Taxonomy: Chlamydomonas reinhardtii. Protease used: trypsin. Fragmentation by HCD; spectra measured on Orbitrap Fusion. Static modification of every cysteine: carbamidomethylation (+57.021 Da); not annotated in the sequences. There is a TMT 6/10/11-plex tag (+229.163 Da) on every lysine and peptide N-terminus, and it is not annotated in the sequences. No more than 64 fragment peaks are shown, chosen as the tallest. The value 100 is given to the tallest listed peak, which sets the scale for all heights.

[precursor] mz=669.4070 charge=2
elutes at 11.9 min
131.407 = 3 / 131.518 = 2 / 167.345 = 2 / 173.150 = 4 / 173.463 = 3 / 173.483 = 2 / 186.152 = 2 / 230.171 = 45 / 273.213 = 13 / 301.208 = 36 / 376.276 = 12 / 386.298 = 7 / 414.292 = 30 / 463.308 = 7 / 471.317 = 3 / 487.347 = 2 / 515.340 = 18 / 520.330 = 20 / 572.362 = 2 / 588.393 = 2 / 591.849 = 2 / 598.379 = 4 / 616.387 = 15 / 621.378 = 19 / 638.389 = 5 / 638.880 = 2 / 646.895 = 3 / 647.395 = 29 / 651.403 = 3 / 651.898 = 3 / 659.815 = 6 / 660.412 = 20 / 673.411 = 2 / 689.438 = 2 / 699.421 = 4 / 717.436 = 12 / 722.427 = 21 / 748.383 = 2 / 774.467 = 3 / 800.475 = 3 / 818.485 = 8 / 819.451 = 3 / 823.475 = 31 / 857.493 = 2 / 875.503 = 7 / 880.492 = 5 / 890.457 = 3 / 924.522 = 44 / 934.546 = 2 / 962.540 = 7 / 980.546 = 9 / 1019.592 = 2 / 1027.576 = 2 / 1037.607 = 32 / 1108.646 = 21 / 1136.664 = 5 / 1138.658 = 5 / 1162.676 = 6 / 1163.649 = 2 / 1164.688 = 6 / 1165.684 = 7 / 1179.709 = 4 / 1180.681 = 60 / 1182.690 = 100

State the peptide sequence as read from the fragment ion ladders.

The precursor at m/z 669.4070 with charge 2+ has a neutral mass of 1336.799 Da.

Take water plus a proton (19.018) as the start and read the y series from the C-terminus:
y1 376.276: +357.258 = K(+229.16)
y2 463.308: +87.032 = S
y3 520.330: +57.022 = G
y4 621.378: +101.048 = T
y5 722.427: +101.049 = T
y6 823.475: +101.048 = T
y7 924.522: +101.047 = T
y8 1037.607: +113.085 = L/I
Delta mass, final y ion to intact peptide (MH+): 300.20 = A with the terminal +229.16

The b-ion series, read from the N-terminus, with a start of 1.007 (one proton):
b1 301.208: +300.201 = A with the terminal +229.16
b2 414.292: +113.084 = L/I
b3 515.340: +101.048 = T
b4 616.387: +101.047 = T
b5 717.436: +101.049 = T
b6 818.485: +101.049 = T
b7 875.503: +57.018 = G
b8 962.540: +87.037 = S
Between the last b ion and the whole peptide (MH+ - H2O): 357.26 = K(+229.16)

Matched peptide: ALTTTTGSK. Calculated mass: 1336.797 Da. The steps do not tell L from I, so the letters chosen there are not shown by the ladders.

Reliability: confident, 99%
Marked peaks: tag ion at 230.171; y7 at 924.522; b1 at 301.208; y8 at 1037.607; y6 at 823.475; b2 at 414.292; y5 at 722.427; y3 at 520.330; y4 at 621.378; b3 at 515.340; b4 at 616.387; a1 at 273.213; b5 at 717.436; y1 at 376.276; b6 at 818.485; y2 at 463.308; a2 at 386.298; b7 at 875.503; b8 at 962.540; b4-H2O at 598.379; b5-H2O at 699.421; b6-H2O at 800.475; y8-H2O at 1019.592; a5 at 689.438; a4 at 588.393; b7-H2O at 857.493; a3 at 487.347; a8 at 934.546